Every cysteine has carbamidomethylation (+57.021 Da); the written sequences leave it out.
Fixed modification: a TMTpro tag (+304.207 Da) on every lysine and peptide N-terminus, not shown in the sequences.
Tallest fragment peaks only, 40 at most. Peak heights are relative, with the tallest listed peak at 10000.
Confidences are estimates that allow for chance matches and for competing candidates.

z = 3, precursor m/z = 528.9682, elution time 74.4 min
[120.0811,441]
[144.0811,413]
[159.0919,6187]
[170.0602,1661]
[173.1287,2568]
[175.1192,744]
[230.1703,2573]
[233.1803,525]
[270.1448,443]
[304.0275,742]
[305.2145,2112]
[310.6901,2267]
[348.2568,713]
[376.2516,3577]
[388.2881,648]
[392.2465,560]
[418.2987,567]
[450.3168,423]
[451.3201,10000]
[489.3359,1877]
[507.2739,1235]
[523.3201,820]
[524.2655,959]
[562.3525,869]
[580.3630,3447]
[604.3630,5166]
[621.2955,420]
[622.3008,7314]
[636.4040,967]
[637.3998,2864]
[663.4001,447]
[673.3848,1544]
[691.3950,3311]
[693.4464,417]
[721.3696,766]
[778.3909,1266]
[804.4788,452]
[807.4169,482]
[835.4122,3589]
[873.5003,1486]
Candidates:
1) SDDVGGLWK: 99%
Elemental formula: C59[13C]14H115N13[15N]4O21
Calculated monoisotopic mass: 1583.8805 Da
Share of listed intensity explained: 50%
From protein: Flavin-containing monooxygenase 3 (Fmo3, Q9EQ76)
Position in protein: 34-42
Species: Rattus norvegicus
Measured neutral mass: 1583.883 Da
Assigned peaks: imm. W at 159.0919; intact tag at 305.2145; y(2)-17(2+) at 310.6901; b(1) at 392.2465; y(1) at 451.3201; b(2) at 507.2739; b(3) at 622.3008; y(2) at 637.3998; b(4) at 721.3696; b(5) at 778.3909; a(6) at 807.4169; b(6) at 835.4122

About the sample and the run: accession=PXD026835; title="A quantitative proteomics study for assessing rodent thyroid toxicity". Derived from Rattus norvegicus. Sample details: strain: Wistar (RjHan:WI), male; material: liver; fraction: 1. Cleaved with trypsin. The instrument in this experiment was Q Exactive HF; ions were fragmented by HCD.